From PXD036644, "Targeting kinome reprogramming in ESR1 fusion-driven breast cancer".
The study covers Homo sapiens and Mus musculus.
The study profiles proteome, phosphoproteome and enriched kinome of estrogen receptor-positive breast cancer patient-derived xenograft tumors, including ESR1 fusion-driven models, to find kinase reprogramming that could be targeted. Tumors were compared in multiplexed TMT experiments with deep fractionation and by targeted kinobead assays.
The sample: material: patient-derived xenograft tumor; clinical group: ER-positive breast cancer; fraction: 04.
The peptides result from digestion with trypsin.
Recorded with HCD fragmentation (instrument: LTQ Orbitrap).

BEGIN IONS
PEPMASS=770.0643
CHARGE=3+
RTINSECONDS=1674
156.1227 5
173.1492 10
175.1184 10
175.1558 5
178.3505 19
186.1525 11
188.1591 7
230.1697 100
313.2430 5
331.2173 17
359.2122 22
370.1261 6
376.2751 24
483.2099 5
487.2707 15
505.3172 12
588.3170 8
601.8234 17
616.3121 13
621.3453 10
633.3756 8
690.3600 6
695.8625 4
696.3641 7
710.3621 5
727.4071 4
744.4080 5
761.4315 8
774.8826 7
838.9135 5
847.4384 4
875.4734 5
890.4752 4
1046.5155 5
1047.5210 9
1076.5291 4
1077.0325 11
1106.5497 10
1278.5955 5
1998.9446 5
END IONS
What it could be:
- (tmt)-EQEGK(tmt)GDSEEQQEK(tmt) (prob. 99%)
Modifications: a TMT 6/10/11-plex tag on the N-terminus, a TMT 6/10/11-plex tag on K5 and a TMT 6/10/11-plex tag on K14
Cleavages seen: 10 of 13
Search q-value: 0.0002
Protein match: AT-rich interactive domain-containing protein 1B (ARID1B, Q8NFD5)
Organism: Homo sapiens
Stretches of unproven order: G4-K5, G6-D7, S8-E9
Ion assignments: {"230.1697": "whole tag", "331.2173": "a1", "359.2122": "b1", "376.2751": "y1", "487.2707": "b2", "505.3172": "y2", "588.3170": "a3", "601.8234": "b7^2", "616.3121": "b3", "633.3756": "y3", "744.4080": "y4-NH3", "761.4315": "y4", "890.4752": "y5", "1106.5497": "y7", "1278.5955": "y9"}